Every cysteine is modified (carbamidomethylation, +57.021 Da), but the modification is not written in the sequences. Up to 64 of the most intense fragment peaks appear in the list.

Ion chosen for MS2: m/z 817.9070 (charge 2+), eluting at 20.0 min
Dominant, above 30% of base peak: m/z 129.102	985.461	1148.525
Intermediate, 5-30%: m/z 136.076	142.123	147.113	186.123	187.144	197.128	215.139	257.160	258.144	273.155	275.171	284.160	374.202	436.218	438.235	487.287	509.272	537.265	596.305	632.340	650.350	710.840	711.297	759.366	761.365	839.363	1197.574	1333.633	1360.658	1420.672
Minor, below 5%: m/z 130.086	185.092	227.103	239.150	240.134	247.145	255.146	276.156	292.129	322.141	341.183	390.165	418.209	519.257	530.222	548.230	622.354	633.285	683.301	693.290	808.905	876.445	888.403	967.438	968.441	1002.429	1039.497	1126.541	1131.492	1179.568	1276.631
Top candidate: ITSGKYPEYSAYQK (prob. 99%)
Formula: C75H111N17O24
Monoisotopic mass: 1633.7988 Da
Share of listed intensity explained: 89%
Protein: DUF1295-domain-containing protein (SMACR_00167, A0A8S8ZFG2)
Residues: 310-323
Species: Sordaria macrospora
Precursor neutral mass: 1633.799 Da
Fragment matches:
m/z 129.102: y1-H2O+
m/z 130.086: y1-NH3+
m/z 136.076: immonium Y
m/z 147.113: y1+
m/z 186.123: int GK
m/z 187.144: a2+
m/z 197.128: b2-H2O+
m/z 215.139: b2+
m/z 227.103: int PE
m/z 255.146: int SGK-H2O
m/z 257.160: y2-H2O+
m/z 258.144: y2-NH3+
m/z 273.155: int SGK
m/z 275.171: y2+
m/z 284.160: b3-H2O+
m/z 292.129: int YQ
m/z 322.141: int YSA
m/z 341.183: b4-H2O+
m/z 374.202: b7++
m/z 390.165: int YPE
m/z 436.218: int SGKY
m/z 438.235: y3+
m/z 487.287: b5+
m/z 509.272: y4+
m/z 548.230: int PEYSA
m/z 596.305: y5+
m/z 622.354: a6+
m/z 632.340: b6-H2O+
m/z 650.350: b6+
m/z 710.840: y12++
m/z 711.297: int PEYSAY
m/z 759.366: y6+
m/z 761.365: y13++
m/z 808.905: parent-H2O++
m/z 876.445: b8+
m/z 888.403: y7+
m/z 968.441: y8-NH3+
m/z 985.461: y8+
m/z 1126.541: b10+
m/z 1131.492: y9-NH3+
m/z 1148.525: y9+
m/z 1179.568: b11-H2O+
m/z 1197.574: b11+
m/z 1276.631: y10+
m/z 1333.633: y11+
m/z 1420.672: y12+

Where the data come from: Species sampled: Sordaria macrospora. Recorded for this sample: strain: R19027 (wild type); genotype: wild type; genome: PRJNA391581; material: mycelium; time: 7 days; medium: BMM liquid medium; method: trypsin digestion, pH 8. For digestion, trypsin was used.